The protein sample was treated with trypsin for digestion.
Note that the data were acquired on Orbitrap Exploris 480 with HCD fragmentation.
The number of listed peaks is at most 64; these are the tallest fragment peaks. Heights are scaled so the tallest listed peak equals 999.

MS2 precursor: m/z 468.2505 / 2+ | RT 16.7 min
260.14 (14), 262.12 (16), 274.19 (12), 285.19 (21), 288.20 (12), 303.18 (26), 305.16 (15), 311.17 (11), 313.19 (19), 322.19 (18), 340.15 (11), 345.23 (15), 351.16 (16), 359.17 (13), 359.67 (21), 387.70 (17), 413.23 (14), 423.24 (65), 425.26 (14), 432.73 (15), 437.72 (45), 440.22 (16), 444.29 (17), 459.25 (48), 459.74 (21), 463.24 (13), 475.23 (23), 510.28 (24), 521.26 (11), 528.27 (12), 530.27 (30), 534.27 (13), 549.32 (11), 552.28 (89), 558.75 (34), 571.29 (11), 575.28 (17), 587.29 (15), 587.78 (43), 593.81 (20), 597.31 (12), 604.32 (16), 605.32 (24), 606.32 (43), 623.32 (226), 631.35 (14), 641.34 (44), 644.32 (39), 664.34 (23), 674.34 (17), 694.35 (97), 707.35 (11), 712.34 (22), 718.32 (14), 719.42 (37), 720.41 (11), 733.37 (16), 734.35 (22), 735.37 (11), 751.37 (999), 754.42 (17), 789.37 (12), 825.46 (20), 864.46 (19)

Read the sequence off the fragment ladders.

Since the precursor at m/z 468.2505 has charge 2+, its neutral mass is 934.486 Da.

y series read C-terminus first; origin at water plus a proton (19.018):
y2 322.19: +303.17 = a gap that fits F + R (order open)
y3 423.24: +101.05 = T
y4 552.28: +129.04 = E
y5 623.32: +71.04 = A
y6 694.35: +71.03 = A
y7 751.37: +57.02 = G
y8 864.46: +113.09 = L/I
Taking the last y ion from MH+ leaves 71.03 = A

Result: ALGAAET<303.17>, incomplete where a mass is shown. Leu and Ile weigh the same, so both are written L.

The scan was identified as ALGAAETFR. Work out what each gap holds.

303.17 = FR (calculated 303.170)
Peptide mass: 934.487 Da (calculated).

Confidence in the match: 99%
Interpreted peaks: a4 (285.19), y2-NH3 (305.16), b4 (313.19), y2 (322.19), y3 (423.24), y8^2 (432.73), precursor-NH3^2 (459.74), y4-H2O (534.27), y4 (552.28), y5 (623.32), y6 (694.35), y7-H2O (733.37), y7-NH3 (734.35), y7 (751.37), y8 (864.46)